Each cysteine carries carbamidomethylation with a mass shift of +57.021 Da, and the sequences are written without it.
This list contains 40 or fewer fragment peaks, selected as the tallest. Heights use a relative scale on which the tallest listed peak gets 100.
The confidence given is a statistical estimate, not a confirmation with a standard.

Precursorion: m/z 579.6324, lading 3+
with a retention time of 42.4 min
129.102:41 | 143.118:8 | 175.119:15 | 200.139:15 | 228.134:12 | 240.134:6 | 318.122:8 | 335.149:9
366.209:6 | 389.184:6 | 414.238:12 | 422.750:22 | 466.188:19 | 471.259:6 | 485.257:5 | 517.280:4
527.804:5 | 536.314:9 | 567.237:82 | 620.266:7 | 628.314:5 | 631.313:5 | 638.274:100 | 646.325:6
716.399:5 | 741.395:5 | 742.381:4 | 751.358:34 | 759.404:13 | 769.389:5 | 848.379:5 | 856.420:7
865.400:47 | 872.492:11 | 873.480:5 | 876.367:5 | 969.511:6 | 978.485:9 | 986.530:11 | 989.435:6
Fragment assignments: 175.119 [y_1 +R]; 335.149 [y_2 +C]; 466.188 [y_3 +M]; 567.237 [y_4 +T]; 638.274 [y_5 +A]; 751.358 [y_6 +L]; 865.400 [y_7 +N]; 978.485 [y_8 +I]; 389.184 [b_3 +KME]; 517.280 [b_4 +K]; 646.325 [b_5 +E]; 759.404 [b_6 +L]; 872.492 [b_7 +I]; 986.530 [b_8 +N]; 318.122 [y_2-NH3]; 620.266 [y_5-H2O]; 848.379 [y_7-NH3]; 628.314 [b_5-H2O]; 741.395 [b_6-H2O]; 742.381 [b_6-NH3]; 969.511 [b_8-NH3]; 485.257 [b_8-NH3++]; 200.139 [int(IN-CO)]; 228.134 [int(IN)]
First choice: KMEKELINLATMCR 99%
Molecular formula: C72H129N21O22S3 | Calculated monoisotopic mass: 1735.8783 Da | Mass error: -1.7 ppm | Explained intensity: 74%

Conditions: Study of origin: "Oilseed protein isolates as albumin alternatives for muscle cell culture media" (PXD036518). Recorded for this sample: organism: Glycine max; material: soybean protein isolate; extract: alkaline extraction, acid precipitation, soluble at pH 7.2, ultrafiltration 3 kDa. Proteins were cut into peptides with trypsin. How were the spectra acquired? On Orbitrap Exploris 480, using HCD.